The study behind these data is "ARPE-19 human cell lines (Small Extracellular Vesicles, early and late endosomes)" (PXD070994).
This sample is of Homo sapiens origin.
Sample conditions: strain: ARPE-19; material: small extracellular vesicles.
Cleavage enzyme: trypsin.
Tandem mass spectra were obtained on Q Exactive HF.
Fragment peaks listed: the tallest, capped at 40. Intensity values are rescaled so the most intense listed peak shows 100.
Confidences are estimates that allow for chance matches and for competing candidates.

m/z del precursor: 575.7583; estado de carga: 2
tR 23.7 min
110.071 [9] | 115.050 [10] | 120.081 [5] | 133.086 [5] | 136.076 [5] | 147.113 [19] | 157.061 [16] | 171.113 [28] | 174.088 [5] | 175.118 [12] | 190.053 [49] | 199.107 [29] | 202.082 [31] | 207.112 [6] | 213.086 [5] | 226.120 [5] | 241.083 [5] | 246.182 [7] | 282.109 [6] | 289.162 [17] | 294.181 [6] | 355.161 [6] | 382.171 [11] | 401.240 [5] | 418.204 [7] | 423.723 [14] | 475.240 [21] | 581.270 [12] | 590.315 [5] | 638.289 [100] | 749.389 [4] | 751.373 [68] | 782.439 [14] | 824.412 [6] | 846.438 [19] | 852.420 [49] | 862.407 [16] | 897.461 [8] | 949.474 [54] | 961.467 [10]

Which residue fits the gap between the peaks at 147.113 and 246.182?
The match is valine (V): gap 99.069, residue mass 99.068.

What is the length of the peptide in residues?
Length: 9 residues.

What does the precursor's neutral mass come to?
In daltons, 1149.502, from (m/z − 1.00728) × 2.

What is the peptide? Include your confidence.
{"(+42.01)-M(+15.99)DPQEM(+15.99)VVK": 0.99}

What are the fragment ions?
  147.113 y1
  190.053 b1
  241.083 b2-CH4SO
  246.182 y2
  423.723 y7^2
  749.389 y6
  782.439 y7-CH4SO
  846.438 y7
  897.461 y8-CH4SO
  961.467 y8

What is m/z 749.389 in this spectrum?
The peak at m/z 749.389 is assigned to y6, which represents the last 6 residues (QEMVVK), charge 1+.

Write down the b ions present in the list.
b1.